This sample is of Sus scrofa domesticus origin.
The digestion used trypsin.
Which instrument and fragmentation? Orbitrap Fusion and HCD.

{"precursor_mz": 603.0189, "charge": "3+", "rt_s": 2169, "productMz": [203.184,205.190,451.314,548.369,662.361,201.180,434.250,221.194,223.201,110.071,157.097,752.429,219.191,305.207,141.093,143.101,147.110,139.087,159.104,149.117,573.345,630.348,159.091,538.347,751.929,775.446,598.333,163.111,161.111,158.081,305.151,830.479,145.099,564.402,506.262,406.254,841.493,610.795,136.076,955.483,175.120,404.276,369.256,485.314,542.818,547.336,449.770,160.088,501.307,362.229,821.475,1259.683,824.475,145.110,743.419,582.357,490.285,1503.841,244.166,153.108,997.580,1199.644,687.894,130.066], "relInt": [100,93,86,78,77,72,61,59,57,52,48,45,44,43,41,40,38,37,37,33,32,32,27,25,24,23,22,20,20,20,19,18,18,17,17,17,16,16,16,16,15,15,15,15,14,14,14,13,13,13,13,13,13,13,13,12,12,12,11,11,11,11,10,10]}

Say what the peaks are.
y1 (451.314) | y2 (548.369) | y7++ (573.345) | b1 (434.250) | b2 (547.336) | b3 (662.361) | b4 (775.446) | b8 (1259.683) | b8++ (630.348) | a1 (406.254)

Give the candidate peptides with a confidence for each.
  [iTRAQ8plex]-EIDLVNRDPK[iTRAQ8plex] 99%

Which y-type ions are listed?
y1, y2 and y7.

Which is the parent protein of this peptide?
Caveolin-1 (CAV1, Q6RVA9), residues 48 to 57 (other genes whose proteins hold it: 3).